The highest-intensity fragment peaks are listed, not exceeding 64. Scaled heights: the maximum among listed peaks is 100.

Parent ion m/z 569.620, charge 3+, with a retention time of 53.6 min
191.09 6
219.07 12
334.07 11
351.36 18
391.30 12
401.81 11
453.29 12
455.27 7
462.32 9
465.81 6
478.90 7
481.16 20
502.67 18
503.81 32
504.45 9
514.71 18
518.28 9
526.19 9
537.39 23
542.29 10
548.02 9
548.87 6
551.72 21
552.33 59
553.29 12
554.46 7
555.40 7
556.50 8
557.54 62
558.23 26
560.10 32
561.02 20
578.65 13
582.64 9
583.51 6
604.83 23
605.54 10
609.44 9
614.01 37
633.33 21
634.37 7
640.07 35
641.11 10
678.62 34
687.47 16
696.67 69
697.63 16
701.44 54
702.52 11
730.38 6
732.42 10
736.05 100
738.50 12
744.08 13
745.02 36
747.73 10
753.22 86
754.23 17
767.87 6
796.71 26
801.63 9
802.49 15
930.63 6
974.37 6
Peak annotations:
| m/z | ion |
|---|---|
| 191.09 | a2 |
| 219.07 | b2 |
| 334.07 | b3 |
| 351.36 | y6^2 |
| 401.81 | y7^2 |
| 453.29 | b8^2 or a4 |
| 465.81 | y8^2 |
| 481.16 | b4 |
| 503.81 | b9^2 |
| 552.33 | b5 or b10^2 |
| 578.65 | y10^2 |
| 614.01 | y11^2 |
| 687.47 | y12^2 |
| 701.44 | y6 |
| 702.52 | y6+i |
| 745.02 | y13^2 |
| 802.49 | y7 |
| 930.63 | y8 |
Best hit: AFDFAPQQTPELSQK
Estimated confidence: 0.99
Mods: none
Order not shown by the fragments: A1-F2, P6-Q7, P10-K15

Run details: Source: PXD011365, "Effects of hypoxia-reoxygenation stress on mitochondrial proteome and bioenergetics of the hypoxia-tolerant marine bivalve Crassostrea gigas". Organism(s): Magallana gigas. Conditions of this sample: material: gill mitochondria. The protease here was trypsin. Note that fragmentation was by CID. Low-resolution MS/MS; allow 0.5 m/z on fragment masses.